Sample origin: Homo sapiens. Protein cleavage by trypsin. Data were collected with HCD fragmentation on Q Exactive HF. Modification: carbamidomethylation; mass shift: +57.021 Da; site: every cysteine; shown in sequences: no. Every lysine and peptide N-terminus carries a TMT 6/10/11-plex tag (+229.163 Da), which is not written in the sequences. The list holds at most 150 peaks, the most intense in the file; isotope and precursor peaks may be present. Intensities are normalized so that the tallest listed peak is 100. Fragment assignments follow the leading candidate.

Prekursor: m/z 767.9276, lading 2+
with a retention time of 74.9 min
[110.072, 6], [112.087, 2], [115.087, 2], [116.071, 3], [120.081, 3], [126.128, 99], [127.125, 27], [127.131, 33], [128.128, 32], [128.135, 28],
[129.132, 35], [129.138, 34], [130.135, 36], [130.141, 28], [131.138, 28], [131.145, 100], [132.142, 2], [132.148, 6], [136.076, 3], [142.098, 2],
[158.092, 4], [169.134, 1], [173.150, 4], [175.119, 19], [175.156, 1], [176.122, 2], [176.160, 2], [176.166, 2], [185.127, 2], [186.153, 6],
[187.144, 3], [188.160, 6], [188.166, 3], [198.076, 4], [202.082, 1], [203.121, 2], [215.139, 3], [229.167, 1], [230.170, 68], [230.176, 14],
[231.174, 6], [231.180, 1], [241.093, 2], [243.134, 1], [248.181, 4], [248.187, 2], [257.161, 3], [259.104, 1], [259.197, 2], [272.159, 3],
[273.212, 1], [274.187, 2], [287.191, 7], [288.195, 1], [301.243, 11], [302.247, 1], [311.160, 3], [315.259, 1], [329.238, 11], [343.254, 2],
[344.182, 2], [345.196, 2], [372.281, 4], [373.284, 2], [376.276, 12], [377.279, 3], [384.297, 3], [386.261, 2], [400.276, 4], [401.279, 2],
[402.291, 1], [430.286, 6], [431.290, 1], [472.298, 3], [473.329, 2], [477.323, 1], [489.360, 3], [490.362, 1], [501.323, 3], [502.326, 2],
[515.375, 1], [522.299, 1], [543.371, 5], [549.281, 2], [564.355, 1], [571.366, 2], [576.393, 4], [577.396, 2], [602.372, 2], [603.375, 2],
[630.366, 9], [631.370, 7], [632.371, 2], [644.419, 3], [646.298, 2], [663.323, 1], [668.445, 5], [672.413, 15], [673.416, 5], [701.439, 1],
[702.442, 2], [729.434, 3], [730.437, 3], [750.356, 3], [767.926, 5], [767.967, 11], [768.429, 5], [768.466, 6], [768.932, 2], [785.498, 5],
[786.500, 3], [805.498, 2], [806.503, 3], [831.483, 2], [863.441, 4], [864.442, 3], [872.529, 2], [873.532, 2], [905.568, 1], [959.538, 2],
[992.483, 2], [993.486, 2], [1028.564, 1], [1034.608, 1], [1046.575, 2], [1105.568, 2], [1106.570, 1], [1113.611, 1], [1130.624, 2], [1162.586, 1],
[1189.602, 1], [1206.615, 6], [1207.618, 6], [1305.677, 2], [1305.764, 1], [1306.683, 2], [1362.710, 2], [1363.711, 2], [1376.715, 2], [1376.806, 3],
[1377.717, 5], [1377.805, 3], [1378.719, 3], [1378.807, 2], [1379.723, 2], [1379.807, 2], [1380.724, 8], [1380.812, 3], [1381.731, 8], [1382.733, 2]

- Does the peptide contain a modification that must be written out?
  The answer is no.

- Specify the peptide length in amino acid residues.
  12 residues.

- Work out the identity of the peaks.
  112.087 -> R-17 immonium, 126.128 -> reporter, 127.125 -> reporter, 127.131 -> reporter, 128.128 -> reporter, 128.135 -> reporter, 129.132 -> reporter, 129.138 -> reporter, 130.135 -> reporter, 130.141 -> reporter, 131.138 -> reporter, 131.145 -> reporter, 132.142 -> reporter M+1, 132.148 -> reporter M+1, 158.092 -> y(1)-17, 175.119 -> y(1), 176.122 -> y(1) M+1, 230.170 -> intact tag, 231.174 -> intact tag M+1, 241.093 -> int SNG-18, 257.161 -> y(2)-17, 259.104 -> int SNG, 274.187 -> y(2), 301.243 -> a(1), 302.247 -> a(1) M+1, 329.238 -> b(1), 344.182 -> int TLE, 402.291 -> a(2), 430.286 -> b(2), 431.290 -> b(2) M+1, 515.375 -> a(3), 543.371 -> b(3), 549.281 -> y(5), 644.419 -> a(4), 646.298 -> y(6)-17, 663.323 -> y(6), 672.413 -> b(4), 673.416 -> b(4) M+1, 750.356 -> y(7), 767.926 -> p(2+), 768.429 -> p(2+) M+1, 768.932 -> p(2+) M+2, 785.498 -> b(5), 786.500 -> b(5) M+1, 863.441 -> y(8), 864.442 -> y(8) M+1, 872.529 -> b(6), 873.532 -> b(6) M+1, 992.483 -> y(9), 993.486 -> y(9) M+1, 1105.568 -> y(10), 1106.570 -> y(10) M+1, 1130.624 -> b(9), 1206.615 -> y(11), 1207.618 -> y(11) M+1

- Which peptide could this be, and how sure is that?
  VTLELSNGSMVR, probability 0.99

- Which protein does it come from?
  Anaphase-promoting complex subunit 1 (ANAPC1, Q9H1A4), residues 595 to 606.

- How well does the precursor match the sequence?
  Theory gives m/z 767.9267; the error is then +1.2 ppm.

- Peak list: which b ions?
  b1, b2, b3, b4, b5, b6 and b9.